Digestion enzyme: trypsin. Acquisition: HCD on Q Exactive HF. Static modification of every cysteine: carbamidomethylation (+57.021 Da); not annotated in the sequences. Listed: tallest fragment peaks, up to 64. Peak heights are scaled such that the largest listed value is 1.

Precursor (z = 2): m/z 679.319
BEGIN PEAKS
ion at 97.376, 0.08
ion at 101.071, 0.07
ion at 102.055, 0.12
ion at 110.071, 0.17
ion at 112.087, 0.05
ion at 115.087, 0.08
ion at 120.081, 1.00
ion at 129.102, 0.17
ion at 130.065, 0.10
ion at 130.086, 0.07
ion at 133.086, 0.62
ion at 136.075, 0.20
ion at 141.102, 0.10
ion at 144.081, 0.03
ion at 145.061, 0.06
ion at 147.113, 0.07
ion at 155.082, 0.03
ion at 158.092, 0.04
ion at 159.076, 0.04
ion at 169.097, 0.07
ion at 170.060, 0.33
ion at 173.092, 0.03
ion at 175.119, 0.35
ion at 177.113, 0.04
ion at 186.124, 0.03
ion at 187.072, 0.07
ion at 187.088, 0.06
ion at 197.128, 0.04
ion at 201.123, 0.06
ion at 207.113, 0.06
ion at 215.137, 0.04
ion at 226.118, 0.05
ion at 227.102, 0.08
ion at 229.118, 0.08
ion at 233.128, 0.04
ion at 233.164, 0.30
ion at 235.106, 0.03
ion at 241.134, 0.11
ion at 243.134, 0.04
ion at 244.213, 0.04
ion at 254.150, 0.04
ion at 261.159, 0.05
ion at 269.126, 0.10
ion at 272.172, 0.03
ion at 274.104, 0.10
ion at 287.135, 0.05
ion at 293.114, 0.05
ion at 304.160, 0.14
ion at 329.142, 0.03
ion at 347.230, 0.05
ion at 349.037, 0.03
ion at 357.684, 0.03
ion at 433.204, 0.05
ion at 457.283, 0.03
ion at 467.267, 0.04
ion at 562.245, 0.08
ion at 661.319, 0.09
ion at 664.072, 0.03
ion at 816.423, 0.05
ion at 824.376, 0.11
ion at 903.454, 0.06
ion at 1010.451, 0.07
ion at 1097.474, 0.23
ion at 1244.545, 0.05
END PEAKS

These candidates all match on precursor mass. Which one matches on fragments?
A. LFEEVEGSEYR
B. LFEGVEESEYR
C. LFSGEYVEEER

Candidate C. For the b and y ions, the match counts are 4 for A, 4 for B and 10 for C.

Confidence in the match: 99%
Ions assigned:
ion	m/z
y1	175.119
y2	304.160
y3	433.204
y4	562.245
y5	661.319
y6	824.376
y8	1010.451
y9	1097.474
y10	1244.545
b2	261.159
y1-NH3	158.092
y2-NH3	287.135
a2	233.164
int SG	145.061
int GE-CO	159.076
int GE	187.072
int VE-CO	201.123
int FS-CO	207.113
int VE	229.118
int FS	235.106
int SGE	274.104
int EY	293.114
imm. E	102.055
imm. R-NH3	112.087
imm. F	120.081
imm. Y	136.075